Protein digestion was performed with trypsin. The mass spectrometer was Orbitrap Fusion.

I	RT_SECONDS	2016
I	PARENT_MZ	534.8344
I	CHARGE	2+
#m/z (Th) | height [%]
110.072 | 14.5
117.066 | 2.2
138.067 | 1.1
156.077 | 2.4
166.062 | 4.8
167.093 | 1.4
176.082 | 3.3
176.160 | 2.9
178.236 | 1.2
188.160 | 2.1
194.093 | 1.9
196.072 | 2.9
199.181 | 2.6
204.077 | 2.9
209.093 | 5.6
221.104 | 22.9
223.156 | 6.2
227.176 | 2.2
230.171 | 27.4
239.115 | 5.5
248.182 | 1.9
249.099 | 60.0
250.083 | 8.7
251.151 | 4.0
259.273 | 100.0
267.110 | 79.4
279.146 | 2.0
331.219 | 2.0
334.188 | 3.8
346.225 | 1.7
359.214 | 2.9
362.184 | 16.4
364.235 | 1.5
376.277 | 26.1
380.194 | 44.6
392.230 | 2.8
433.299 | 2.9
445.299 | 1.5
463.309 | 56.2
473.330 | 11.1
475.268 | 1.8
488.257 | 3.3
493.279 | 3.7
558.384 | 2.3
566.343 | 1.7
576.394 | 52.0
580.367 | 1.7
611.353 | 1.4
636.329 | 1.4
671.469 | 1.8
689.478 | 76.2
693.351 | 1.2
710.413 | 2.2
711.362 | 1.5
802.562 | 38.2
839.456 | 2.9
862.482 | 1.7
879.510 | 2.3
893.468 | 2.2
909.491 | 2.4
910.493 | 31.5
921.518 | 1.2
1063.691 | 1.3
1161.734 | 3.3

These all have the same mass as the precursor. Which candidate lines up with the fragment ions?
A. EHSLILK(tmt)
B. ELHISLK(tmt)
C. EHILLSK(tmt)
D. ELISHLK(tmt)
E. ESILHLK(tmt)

EHILLSK(tmt), labeled C.

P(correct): 99%
Fragment ions:
mz,ion
376.277,y1
463.309,y2
576.394,y3
689.478,y4
802.562,y5
267.110,b2
380.194,b3
493.279,b4
445.299,y2-H2O
558.384,y3-H2O
671.469,y4-H2O
249.099,b2-H2O
362.184,b3-H2O
475.268,b4-H2O
239.115,a2
199.181,IL-CO internal
223.156,HI-CO internal
227.176,IL internal
251.151,HI internal
364.235,HIL internal
110.072,imm H
230.171,intact tag